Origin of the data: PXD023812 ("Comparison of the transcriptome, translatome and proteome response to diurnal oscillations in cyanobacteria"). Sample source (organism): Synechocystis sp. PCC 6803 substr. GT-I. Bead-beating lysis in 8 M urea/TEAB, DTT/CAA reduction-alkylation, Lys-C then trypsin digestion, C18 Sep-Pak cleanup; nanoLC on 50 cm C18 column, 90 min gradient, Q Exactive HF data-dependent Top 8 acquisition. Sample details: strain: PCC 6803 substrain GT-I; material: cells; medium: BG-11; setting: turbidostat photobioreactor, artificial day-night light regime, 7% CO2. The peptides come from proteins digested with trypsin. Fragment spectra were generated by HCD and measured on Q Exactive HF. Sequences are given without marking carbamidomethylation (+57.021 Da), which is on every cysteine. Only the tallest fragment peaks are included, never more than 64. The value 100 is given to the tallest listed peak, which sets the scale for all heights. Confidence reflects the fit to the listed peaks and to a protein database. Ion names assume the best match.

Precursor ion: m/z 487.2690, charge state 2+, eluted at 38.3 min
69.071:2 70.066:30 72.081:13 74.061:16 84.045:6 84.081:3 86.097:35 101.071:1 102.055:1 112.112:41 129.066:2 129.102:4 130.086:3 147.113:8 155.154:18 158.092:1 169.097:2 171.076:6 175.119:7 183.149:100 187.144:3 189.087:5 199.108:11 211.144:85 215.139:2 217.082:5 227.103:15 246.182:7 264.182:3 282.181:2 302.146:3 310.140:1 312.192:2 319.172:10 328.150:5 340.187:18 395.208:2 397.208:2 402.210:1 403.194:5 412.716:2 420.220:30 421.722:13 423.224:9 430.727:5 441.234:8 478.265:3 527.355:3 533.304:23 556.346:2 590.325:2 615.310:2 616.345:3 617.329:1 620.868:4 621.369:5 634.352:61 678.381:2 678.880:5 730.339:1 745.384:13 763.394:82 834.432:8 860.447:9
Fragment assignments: 175.12 is y1+, 319.17 is y3+, 420.22 is y4+, 533.30 is y5+, 634.35 is y6+, 763.39 is y7+, 834.43 is y8+, 211.14 is b2+, 340.19 is b3+, 441.23 is b4+, 158.09 is y1-NH3+, 302.15 is y3-NH3+, 402.21 is y4-H2O+, 403.19 is y4-NH3+, 616.35 is y6-H2O+, 617.33 is y6-NH3+, 745.38 is y7-H2O+, 423.22 is b4-H2O+, 112.11 is a1+, 183.15 is a2+, 312.19 is a3+, 478.27 is p-H2O++, 187.14 is TL-CO internal, 215.14 is TL internal, 74.06 is Imm-T, 84.05 is Imm-E-H2O, 86.10 is Imm-L/I, 102.06 is Imm-E
First choice: (+26.02)-IAETLTGSR
ID confidence: moderate
Alternative assignments: none in contention
Neutral mass: 972.523 Da